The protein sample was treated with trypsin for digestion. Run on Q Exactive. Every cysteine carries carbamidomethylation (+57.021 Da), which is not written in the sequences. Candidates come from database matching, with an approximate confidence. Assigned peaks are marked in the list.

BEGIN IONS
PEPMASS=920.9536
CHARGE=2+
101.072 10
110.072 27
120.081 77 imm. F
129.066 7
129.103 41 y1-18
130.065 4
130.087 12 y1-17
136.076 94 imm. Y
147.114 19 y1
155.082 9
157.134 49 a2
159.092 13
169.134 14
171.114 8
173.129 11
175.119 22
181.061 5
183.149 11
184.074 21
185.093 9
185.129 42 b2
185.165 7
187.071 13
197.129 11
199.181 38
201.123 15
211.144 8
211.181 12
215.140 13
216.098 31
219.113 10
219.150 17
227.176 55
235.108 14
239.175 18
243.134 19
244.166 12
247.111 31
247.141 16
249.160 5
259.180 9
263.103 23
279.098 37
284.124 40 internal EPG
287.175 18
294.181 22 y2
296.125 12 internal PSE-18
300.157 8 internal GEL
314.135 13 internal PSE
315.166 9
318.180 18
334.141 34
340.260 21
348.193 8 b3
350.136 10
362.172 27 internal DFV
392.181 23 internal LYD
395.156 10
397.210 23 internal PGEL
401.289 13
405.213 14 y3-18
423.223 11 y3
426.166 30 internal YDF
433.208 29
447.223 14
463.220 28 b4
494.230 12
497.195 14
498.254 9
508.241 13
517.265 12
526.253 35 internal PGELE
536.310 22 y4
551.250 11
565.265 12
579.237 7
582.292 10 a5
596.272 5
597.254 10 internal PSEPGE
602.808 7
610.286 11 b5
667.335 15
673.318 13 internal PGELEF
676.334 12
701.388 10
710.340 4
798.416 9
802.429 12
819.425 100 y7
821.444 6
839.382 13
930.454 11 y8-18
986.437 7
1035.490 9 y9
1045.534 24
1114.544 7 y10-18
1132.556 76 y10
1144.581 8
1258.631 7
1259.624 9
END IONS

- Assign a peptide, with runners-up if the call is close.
  ALYDFVPSEPGELEFK - very high, 99%